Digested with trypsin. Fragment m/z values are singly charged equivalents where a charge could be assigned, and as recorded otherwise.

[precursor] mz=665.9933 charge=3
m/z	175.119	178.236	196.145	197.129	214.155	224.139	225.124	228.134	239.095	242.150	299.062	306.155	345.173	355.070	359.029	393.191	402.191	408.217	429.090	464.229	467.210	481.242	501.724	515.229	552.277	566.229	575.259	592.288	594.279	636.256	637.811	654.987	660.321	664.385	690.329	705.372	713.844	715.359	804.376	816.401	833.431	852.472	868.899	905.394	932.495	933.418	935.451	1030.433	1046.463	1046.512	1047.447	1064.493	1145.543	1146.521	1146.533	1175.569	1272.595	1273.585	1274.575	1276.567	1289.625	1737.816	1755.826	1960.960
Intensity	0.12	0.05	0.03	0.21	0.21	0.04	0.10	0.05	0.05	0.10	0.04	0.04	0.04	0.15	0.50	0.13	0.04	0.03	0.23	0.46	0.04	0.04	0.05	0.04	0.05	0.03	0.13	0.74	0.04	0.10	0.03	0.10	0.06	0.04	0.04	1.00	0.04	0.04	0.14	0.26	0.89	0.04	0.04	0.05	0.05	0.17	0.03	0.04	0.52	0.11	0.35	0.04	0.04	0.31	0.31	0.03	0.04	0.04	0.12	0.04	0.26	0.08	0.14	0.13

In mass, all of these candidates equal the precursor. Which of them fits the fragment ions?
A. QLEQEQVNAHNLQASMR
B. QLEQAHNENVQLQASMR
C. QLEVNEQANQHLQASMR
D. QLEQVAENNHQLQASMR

QLEQAHNENVQLQASMR (B).

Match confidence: very strong
Marked peaks: y1 = 175.119, a2 = 214.155, b2-H2O = 224.139, b2-NH3 = 225.124, int. VQ = 228.134, b2 = 242.150, y2 = 306.155, b6-H2O++ = 345.173, y3 = 393.191, b7-H2O++ = 402.191, y7-H2O++ = 408.217, y4 = 464.229, b8-NH3++ = 467.210, b4-H2O = 481.242, b5-H2O = 552.277, y5-NH3 = 575.259, y5 = 592.288, prec-NH3+++ = 660.321, b6-NH3 = 690.329, y6 = 705.372, y12++ = 713.844, y7-NH3 = 816.401, y7 = 833.431, y15-H2O++ = 868.899, y8 = 932.495, b8-NH3 = 933.418, b9-H2O = 1046.463, b9-NH3 = 1047.447, b10-H2O = 1145.543, b10-NH3 = 1146.521, y10 = 1175.569, y11-NH3 = 1272.595, b11-H2O = 1273.585, b11-NH3 = 1274.575, y11 = 1289.625, y15-NH3 = 1737.816